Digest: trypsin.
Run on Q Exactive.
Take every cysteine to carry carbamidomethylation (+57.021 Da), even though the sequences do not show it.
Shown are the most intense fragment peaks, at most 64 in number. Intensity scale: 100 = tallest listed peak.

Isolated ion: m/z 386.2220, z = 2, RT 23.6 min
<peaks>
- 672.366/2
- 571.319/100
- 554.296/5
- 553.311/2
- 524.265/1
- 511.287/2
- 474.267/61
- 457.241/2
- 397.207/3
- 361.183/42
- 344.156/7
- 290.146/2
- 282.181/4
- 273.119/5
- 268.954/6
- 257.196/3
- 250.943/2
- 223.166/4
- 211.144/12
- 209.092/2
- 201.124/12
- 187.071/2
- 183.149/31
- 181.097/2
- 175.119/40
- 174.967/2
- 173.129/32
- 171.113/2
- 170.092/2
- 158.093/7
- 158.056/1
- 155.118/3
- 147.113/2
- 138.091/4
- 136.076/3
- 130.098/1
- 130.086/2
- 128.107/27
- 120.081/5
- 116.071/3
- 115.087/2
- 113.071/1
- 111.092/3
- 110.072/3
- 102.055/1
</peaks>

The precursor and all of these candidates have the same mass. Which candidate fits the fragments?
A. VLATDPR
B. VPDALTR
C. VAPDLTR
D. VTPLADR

D fits best. The counts of b and y ions that match are 2 for A, 2 for B, 3 for C and 7 for D.

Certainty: 99%
Assigned peaks: y1 175.119, y2 290.146, y3 361.183, y4 474.267, y5 571.319, y6 672.366, b2 201.124, y1-17 158.093, y2-17 273.119, y3-17 344.156, y4-17 457.241, y5-18 553.311, y5-17 554.296, a2 173.129, internal-PL-28 183.149, internal-AD 187.071, internal-PL 211.144, internal-PLA 282.181, internal-PLAD 397.207